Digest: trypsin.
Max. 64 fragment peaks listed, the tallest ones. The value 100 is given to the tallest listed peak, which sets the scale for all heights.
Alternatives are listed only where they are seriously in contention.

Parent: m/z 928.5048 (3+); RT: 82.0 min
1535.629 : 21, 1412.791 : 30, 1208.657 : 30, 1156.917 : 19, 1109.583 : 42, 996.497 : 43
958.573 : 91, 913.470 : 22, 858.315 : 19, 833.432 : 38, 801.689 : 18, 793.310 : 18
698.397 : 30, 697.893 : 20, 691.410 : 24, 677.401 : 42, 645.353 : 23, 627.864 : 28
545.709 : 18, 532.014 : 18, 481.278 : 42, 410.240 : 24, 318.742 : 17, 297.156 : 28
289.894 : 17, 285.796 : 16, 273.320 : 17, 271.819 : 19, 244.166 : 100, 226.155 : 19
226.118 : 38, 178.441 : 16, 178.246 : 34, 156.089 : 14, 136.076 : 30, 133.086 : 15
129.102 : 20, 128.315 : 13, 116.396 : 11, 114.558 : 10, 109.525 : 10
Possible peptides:
1. GPALAAPVPLAPQASAYVIYTSGSTGVPK [fairly confident]
Elemental formula: C128H203N31O38
Intensity explained: 60%
Cleavages seen: 12 of 28
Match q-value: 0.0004
Precursor neutral mass: 2782.493 Da
Residues whose order the peaks leave open: G1-A3, L4-A5, P7-V8, P9-A11, P12-A16, T21-S22, G23-V27, P28-K29
Annotated peaks: 244.166 y2, 645.353 y7, 833.432 y9, 996.497 y10, 1109.583 y11, 1208.657 y12, 913.470 y18++, 226.118 b3, 410.240 b5, 481.278 b6, 677.401 b8, 958.573 b11, 1412.791 b16, 129.102 y1-H2O, 226.155 y2-H2O, 297.156 internal APQ, 136.076 Y immonium